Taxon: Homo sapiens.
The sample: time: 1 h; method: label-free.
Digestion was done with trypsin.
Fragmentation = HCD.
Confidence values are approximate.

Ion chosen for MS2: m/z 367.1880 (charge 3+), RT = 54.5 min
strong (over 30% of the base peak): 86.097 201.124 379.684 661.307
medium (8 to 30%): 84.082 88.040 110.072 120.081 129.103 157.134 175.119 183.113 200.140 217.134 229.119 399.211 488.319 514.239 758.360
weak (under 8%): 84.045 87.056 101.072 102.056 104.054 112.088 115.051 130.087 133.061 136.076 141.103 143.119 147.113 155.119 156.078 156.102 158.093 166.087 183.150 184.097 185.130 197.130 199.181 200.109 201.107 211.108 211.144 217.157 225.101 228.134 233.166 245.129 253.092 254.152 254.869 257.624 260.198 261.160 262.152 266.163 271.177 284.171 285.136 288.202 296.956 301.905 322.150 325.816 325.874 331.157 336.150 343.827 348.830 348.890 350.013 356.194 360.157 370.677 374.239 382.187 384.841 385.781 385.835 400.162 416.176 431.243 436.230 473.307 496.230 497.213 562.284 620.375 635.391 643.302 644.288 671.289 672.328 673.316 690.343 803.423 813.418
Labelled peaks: {"y1": 175.119, "y2": 262.152, "y3": 399.211, "y3++": 200.109, "y4": 514.239, "y4++": 257.624, "y5": 661.307, "y5++": 331.157, "y6": 758.360, "y6++": 379.684, "y7++": 436.230, "b2": 229.119, "y1-NH3": 158.093, "y3-NH3": 382.187, "y4-H2O": 496.230, "y4-NH3": 497.213, "y5-H2O": 643.302, "y5-H2O++": 322.150, "y6-H2O++": 370.677, "b2-H2O": 211.108, "a1": 88.040, "a2": 201.124, "internal LP-CO": 183.150, "internal LP": 211.144, "internal PF-CO": 217.134, "internal HS": 225.101, "internal PF": 245.129, "internal DH": 253.092, "internal PFD": 360.157, "internal FDH": 400.162, "immonium L/I": 86.097, "immonium H": 110.072, "immonium R-NH3": 112.088, "immonium F": 120.081}
Proposed peptide: DILPFDHSR (confidence 0.99)
Calculated monoisotopic mass: 1098.5458 Da
Error: -3.3 ppm
Matched intensity: 70%
Bonds covered: 7 of 8
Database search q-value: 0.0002
From protein: Tyrosine-protein phosphatase non-receptor type 12 (PTPN12, Q05209)
Organism: Homo sapiens
Order taken from the database: D1-I2